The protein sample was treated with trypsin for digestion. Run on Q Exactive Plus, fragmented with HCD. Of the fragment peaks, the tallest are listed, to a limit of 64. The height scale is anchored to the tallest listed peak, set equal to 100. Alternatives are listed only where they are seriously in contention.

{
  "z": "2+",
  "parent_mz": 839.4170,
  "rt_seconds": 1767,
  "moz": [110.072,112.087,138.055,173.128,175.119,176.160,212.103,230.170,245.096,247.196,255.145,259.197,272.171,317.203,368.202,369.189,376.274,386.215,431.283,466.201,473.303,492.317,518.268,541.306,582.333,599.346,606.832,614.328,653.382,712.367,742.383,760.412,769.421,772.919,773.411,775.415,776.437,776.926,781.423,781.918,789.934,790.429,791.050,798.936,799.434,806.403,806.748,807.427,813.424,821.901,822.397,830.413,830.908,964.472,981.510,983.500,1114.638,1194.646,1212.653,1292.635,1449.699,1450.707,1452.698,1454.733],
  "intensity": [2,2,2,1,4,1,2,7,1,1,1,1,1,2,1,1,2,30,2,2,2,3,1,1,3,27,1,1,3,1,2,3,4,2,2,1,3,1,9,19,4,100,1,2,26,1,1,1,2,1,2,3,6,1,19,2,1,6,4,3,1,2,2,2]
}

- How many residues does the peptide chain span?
  14 residues in total.

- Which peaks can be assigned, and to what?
  * 175.119 = y1+
* 272.171 = y2+
* 386.215 = y4+
* 614.328 = y6+
* 742.383 = y7+
* 813.424 = y8+
* 981.510 = y10+
* 317.203 = b1+
* 473.303 = b2+
* 255.145 = y2-NH3+
* 368.202 = y4-H2O+
* 369.189 = y4-NH3+
* 599.346 = b4-H3PO4+
* 1194.646 = b10-H3PO4+
* 790.429 = prec-H3PO4++
* 830.413 = prec-H2O++
* 830.908 = prec-NH3++
* 212.103 = internal-GGP
* 112.087 = Imm-R-NH3
* 230.170 = whole tag

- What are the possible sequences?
  - (+229.16)-SRGS(+79.97)PAAQLDGGPR | very high

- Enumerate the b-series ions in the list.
  b1 and b2.

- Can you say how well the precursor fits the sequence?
  Calc. m/z 839.4172, error -0.2 ppm.

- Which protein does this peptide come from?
  Peroxisomal biogenesis factor 39 (Pex39, Q9D727), residues 99 to 112.

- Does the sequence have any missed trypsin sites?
  No cut occurred after R2, so the count is 1.